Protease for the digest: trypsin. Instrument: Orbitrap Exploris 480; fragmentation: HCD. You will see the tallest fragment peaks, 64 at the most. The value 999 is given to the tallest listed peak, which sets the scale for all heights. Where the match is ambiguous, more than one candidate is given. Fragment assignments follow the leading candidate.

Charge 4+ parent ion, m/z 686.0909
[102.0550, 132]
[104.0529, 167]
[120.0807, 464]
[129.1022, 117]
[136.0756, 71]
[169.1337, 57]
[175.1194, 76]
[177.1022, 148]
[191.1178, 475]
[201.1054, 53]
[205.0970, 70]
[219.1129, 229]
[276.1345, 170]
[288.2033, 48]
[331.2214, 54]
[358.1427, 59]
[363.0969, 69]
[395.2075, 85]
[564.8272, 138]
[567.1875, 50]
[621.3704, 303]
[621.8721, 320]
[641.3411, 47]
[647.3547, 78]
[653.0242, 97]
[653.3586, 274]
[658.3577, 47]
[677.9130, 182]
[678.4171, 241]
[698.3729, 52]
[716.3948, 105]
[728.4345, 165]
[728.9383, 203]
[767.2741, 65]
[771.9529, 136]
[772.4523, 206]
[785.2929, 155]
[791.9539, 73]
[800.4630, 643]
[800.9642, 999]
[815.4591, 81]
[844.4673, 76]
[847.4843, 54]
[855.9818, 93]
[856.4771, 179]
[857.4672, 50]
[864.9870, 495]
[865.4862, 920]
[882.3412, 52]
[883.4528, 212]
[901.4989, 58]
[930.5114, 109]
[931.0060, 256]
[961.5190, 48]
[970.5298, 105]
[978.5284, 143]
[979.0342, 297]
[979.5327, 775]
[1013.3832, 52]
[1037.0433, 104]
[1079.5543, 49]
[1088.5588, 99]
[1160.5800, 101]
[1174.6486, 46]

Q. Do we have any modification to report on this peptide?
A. Nope.

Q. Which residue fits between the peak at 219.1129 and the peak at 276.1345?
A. gap=57.0216; residue=glycine (G); residue mass=57.0215

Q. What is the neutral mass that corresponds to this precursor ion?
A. 2740.334 Da, the result of (m/z minus 1.00728) times 4.

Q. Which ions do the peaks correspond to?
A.
102.06  imm E
104.05  imm M
120.08  imm F
175.12  y1
177.10  int. FG-CO
191.12  a2
201.11  b2-H2O
205.10  int. FG
219.11  b2
276.13  b3
331.22  y2
358.14  int. PME
363.10  int. GSCD
564.83  y9++
621.37  y10++
621.87  y10++ isotope
653.02  y17+++
677.91  y11++
678.42  y11++ isotope
728.43  y12++
728.94  y12++ isotope
771.95  y13++
772.45  y13++ isotope
785.29  b8
791.95  y14-NH3++
800.46  y14++
800.96  y14++ isotope
855.98  y15-H2O++
856.48  y15-NH3++
864.99  y15++
865.49  y15++ isotope
882.34  b9
930.51  y16++
979.03  y17++
1013.38  b10

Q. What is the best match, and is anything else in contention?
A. AFGFGSCDPMEGSTIIINAEKLERR (99%)